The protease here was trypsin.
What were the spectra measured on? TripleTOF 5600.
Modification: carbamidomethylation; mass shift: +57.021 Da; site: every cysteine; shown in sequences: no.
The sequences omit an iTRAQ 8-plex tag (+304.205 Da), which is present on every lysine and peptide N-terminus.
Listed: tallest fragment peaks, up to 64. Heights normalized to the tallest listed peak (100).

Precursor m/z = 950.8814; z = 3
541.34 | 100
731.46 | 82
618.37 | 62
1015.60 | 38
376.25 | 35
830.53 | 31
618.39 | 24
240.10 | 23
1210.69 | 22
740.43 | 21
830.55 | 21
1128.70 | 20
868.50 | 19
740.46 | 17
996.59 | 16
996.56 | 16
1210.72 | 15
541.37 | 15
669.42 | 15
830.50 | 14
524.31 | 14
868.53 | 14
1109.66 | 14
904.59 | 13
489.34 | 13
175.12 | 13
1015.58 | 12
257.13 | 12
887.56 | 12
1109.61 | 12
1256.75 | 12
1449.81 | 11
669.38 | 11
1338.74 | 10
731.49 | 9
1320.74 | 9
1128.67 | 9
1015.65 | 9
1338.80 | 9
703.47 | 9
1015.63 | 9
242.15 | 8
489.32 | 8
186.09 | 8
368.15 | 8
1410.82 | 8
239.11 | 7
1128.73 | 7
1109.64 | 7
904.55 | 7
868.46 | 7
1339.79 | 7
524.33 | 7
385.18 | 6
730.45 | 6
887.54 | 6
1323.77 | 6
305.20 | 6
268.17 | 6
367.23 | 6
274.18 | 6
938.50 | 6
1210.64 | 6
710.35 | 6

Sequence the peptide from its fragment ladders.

A precursor at m/z 950.8814 with charge 3+ means a neutral mass of 2849.622 Da.

y ladder, starting at 19.018 for water plus a proton, read from the C-terminus:
y1 175.12: +156.10 = R
y? 541.34: +366.22 = a gap of unknown composition
y? 740.43: +199.09 = a mass that would fit A + Q
y? 868.50: +128.07 = Q
y? 996.56: +128.06 = Q
y? 1109.64: +113.08 = L/I
y? 1210.69: +101.05 = T
y? 1338.74: +128.05 = Q
Remainder from the last y ion to MH+: 1511.89 = a gap of unknown composition

The b series is read from the N-terminus and starts from a proton (1.007):
b1 376.25: +375.24 = A with the terminal +304.21
b2 489.34: +113.09 = L/I
b3 618.37: +129.03 = E
b4 731.46: +113.09 = L/I
b5 830.53: +99.07 = V
b6 887.54: +57.01 = G
b7 1015.60: +128.06 = Q
b8 1128.70: +113.10 = L/I
b9 1256.75: +128.05 = Q

Given the precursor mass, the b ion at 1256.75 and the y ion at 1338.74 break bonds that are 256.15 apart: a gap of unknown composition

Putting the steps together: ALELVGQLQ<gap 256.15>QTLQQ<gap 199.09><gap 366.22>R. This is not a full sequence. Any L could be I.

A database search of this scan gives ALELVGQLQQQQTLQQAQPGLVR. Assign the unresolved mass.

QQ accounts for the 256.15 gap (calc. 256.117).
AQ accounts for the 199.09 gap (calc. 199.096).
PGLV accounts for the 366.22 gap (calc. 366.227).
Calculated mass 2849.603 Da; observed 2849.622 Da.

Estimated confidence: near certain
Interpreted peaks:
y1	175.12
y5	541.34
y7	740.43
y8	868.50
y9	996.56
y10	1109.64
y11	1210.69
y12	1338.74
b1	376.25
b2	489.34
b3	618.37
b4	731.46
b5	830.53
b6	887.54
b7	1015.60
b8	1128.70
b9	1256.75
y5-NH3	524.31
y12-H2O	1320.74
y13-NH3	1449.81
int GQ	186.09
int QL	242.15
int PGLV	367.23
int QQQ	385.18